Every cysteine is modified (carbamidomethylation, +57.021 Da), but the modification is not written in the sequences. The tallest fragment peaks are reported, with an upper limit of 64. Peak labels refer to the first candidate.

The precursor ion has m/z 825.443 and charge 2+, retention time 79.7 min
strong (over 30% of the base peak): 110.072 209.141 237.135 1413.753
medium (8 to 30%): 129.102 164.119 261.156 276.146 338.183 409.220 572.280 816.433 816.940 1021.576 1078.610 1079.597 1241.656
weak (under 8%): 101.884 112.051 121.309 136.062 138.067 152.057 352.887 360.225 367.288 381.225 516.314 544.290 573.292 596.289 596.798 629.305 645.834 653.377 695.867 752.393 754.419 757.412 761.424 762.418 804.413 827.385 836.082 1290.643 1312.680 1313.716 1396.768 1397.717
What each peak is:
237.135  b2+
209.141  a2+
110.072  imm(H)
1413.753  y14+
1078.610  y11+
816.940  parent-NH3++
1241.656  y12+
409.220  b4+
572.280  b5+
261.156  y2+
816.433  parent-H2O++
1021.576  y10+
129.102  y1-H2O+
338.183  b3+
653.377  y6+
629.305  b6+
754.419  y7+
360.225  y3+
516.314  y5+
544.290  a5+
1312.680  y13+
645.834  b13++
596.289  b12++
1290.643  b13+
752.393  b15++
381.225  a4+
Proposed sequence: HVTAYGPGLTHGVVNK, 99%
Chemical formula: C74H116N22O21
Calculated monoisotopic mass: 1648.8685 Da
Explained intensity: 79%
Bond coverage: 12 of 15
Protein: Filamin-A (FLNA, P21333)
Taxon: Homo sapiens
Observed mass: 1648.871 Da
Order taken from the database: H1-V2, P7-L9

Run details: The sample was sourced from Homo sapiens. Sample conditions: material: cells; extract: HLA class I bound peptides (immunoprecipitation); fraction: SCX fraction 3. Peptides were fragmented with HCD.